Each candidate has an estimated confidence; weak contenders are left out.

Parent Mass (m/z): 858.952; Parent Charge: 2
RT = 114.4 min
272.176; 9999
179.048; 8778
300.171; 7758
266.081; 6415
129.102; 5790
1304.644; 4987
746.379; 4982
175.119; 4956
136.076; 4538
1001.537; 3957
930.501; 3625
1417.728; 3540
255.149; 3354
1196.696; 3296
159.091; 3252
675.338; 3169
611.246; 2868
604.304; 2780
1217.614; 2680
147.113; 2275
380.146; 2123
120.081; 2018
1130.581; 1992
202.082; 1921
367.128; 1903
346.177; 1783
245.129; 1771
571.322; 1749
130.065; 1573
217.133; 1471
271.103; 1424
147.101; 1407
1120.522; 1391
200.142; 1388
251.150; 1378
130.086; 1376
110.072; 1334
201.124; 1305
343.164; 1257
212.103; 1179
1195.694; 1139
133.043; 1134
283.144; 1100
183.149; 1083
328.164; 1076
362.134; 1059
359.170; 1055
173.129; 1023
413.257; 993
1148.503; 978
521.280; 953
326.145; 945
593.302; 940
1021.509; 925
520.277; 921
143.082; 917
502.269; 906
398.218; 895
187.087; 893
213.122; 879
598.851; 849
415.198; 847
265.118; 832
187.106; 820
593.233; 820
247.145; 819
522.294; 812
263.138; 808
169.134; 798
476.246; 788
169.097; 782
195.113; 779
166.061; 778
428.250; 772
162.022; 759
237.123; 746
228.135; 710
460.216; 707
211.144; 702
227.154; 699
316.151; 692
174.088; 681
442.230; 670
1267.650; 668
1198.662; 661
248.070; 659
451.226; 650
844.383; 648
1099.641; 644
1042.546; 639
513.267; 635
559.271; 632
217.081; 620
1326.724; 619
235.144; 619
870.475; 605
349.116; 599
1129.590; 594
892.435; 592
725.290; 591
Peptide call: WLLSSEAALAAGASVDR
Probability: 99%
PTMs: none | Molecular formula: C75H121N21O25 | Share of listed intensity explained: 34% | Backbone bonds with an ion: 11 of 16 | From protein: Uncharacterized protein (CHLRE_11g482001v5, A0A2K3D8S7) | Observed mass: 1715.889 Da
Annotated peaks: 175.119 y1; 476.246 y4; 604.304 y6; 675.338 y7; 746.379 y8; 930.501 y10; 1001.537 y11; 1130.581 y12; 1217.614 y13; 1304.644 y14; 1417.728 y15; 300.171 b2; 413.257 b3; 272.176 a2; 159.091 Imm-W

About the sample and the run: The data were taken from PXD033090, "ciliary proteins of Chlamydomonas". Material from Chlamydomonas reinhardtii was analysed. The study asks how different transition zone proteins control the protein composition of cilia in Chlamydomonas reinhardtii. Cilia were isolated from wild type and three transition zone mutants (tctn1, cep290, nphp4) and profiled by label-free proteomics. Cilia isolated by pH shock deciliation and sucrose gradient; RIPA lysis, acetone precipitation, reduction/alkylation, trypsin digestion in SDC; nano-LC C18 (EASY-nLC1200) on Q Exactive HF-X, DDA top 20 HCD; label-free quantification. Recorded for this sample: strain: 21gr (CC-1690, mt+); genotype: wild type; material: cilia. Proteins were digested with trypsin. Fragmentation method: HCD.